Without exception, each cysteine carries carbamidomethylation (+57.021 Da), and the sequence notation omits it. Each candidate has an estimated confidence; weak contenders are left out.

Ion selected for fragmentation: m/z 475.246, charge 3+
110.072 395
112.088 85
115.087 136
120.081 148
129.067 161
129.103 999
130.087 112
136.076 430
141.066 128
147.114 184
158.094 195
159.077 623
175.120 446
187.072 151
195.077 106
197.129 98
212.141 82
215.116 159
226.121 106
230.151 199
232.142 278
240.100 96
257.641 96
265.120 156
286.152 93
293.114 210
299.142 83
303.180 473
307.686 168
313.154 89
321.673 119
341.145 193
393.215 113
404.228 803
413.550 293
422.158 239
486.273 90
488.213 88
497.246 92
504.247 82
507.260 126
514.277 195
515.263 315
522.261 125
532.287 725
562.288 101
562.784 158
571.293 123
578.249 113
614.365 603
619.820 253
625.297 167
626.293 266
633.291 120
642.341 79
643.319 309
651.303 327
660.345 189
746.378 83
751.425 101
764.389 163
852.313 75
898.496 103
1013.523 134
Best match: TKYEELQQTAGR, probability 0.99
Modified residues: none
Formula: C60H98N18O22
Monoisotopic mass: 1422.7103 Da
Matched intensity: 52%
Cleavages seen: 10 of 11
Protein: Keratin, type II cytoskeletal 5 (KRT5, P13647)
Residues: 363-374
Organism: Homo sapiens
Measured neutral mass: 1422.716 Da
Peptide ends: one end was not made by the enzyme
Residues whose order the peaks leave open: T1-K2
Fragment ions:
175.120 → y1
232.142 → y2
303.180 → y3
404.228 → y4
532.287 → y5
660.345 → y6
230.151 → b2
393.215 → b3
522.261 → b4
651.303 → b5
764.389 → b6
158.094 → y1-NH3
215.116 → y2-NH3
286.152 → y3-NH3
514.277 → y5-H2O
515.263 → y5-NH3
257.641 → y5-H2O^2
642.341 → y6-H2O
643.319 → y6-NH3
321.673 → y6-H2O^2
507.260 → y9-H2O^2
212.141 → b2-H2O
504.247 → b4-H2O
633.291 → b5-H2O
746.378 → b6-H2O
129.067 → AG internal
265.120 → YE-CO internal
293.114 → YE internal
422.158 → YEE internal
112.088 → R-NH3 immonium
136.076 → Y immonium

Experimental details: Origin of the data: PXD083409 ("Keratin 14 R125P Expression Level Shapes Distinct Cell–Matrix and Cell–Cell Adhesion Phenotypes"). The sample under study is from Homo sapiens. Sample details: material: integrin adhesion complexes from keratinocytes; time: 72 h culture; extract: DTBP-crosslinked integrin adhesion complex isolation, in-gel trypsin digestion. Enzyme: trypsin. MS used: Q Exactive HF.